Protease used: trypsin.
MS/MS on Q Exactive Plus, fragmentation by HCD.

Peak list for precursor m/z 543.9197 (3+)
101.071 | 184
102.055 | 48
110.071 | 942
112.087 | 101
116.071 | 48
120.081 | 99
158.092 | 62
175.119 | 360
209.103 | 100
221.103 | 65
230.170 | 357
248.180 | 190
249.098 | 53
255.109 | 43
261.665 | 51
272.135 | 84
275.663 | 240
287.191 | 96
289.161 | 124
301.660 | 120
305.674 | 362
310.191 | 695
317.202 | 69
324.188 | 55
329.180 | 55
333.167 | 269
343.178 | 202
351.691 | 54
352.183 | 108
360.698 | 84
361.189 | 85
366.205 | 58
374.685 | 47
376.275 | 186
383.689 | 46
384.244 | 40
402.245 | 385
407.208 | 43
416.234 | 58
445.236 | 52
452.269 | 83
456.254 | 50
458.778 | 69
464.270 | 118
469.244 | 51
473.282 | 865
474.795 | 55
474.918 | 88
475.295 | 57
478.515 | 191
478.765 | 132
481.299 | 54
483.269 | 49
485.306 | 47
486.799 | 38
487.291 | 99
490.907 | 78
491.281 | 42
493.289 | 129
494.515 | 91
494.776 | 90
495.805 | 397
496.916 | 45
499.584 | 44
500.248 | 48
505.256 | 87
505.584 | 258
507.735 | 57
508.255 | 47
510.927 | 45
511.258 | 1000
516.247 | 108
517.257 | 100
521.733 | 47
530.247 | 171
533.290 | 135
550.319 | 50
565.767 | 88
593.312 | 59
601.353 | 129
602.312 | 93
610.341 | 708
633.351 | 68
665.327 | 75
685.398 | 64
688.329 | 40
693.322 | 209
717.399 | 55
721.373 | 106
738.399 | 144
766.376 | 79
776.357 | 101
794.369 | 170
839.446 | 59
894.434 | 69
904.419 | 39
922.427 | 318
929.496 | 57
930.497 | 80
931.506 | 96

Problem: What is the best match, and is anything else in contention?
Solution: [TMT6plex]-SFS[Phospho]C[Carbamidomethyl]TQHALNR
How sure: very strong, 98%
Alternatives: -

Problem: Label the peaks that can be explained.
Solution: y1+ 175.119; y2+ 289.161; y3+ 402.245; y4+ 473.282; y5+ 610.341; y5++ 305.674; y6+ 738.399; y7+ 839.446; b1+ 317.202; b2+ 464.270; y1-NH3+ 158.092; y2-NH3+ 272.135; y4-NH3+ 456.254; y5-NH3+ 593.312; y6-NH3+ 721.373; y6-NH3++ 361.189; b3-H3PO4+ 533.290; b4-H3PO4+ 693.322; b5-H3PO4+ 794.369; b6-H3PO4+ 922.427; b7-H3PO4++ 530.247; b8-H3PO4++ 565.767; prec-H3PO4+++ 511.258; int(HA) 209.103; immonium Q 101.071; immonium H 110.071; immonium R-NH3 112.087; immonium F 120.081; tag ion 230.170